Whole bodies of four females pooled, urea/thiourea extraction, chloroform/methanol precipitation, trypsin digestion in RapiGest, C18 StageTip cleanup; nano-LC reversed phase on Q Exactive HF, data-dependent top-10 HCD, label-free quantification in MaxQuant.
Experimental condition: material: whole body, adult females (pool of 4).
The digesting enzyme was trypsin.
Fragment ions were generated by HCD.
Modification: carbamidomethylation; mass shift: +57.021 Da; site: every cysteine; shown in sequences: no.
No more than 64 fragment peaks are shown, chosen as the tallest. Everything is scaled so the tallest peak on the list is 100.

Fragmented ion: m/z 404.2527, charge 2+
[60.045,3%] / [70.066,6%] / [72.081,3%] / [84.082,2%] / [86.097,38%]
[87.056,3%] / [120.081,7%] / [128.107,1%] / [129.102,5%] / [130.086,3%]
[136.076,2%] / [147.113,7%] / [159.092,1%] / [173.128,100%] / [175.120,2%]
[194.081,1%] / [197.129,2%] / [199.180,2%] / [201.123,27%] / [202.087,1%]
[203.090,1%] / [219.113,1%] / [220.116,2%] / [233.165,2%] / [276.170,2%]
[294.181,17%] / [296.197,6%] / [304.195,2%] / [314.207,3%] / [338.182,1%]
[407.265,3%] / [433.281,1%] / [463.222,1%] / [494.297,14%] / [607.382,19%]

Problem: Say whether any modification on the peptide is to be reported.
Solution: No.

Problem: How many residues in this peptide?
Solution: 7 amino acid residues.

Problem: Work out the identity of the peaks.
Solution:
60.045,a_1
84.082,immonium K-NH3
86.097,immonium L/I
120.081,immonium F
129.102,y_1-H2O
130.086,y_1-NH3
147.113,y_1
173.128,a_2
201.123,b_2
276.170,y_2-H2O
294.181,y_2
296.197,b_3-H2O
304.195,y_5^2+
314.207,b_3
407.265,y_3
494.297,y_4
607.382,y_5

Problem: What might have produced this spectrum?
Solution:
1) SLISIFK, probability 95%

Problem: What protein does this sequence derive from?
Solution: Uncharacterized protein (PSYICH_LOCUS3538, A0A9P0G9Z9), residues 76 to 82.

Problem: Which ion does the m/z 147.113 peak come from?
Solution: m/z 147.113: y_1, the last residue (K), charge 1+.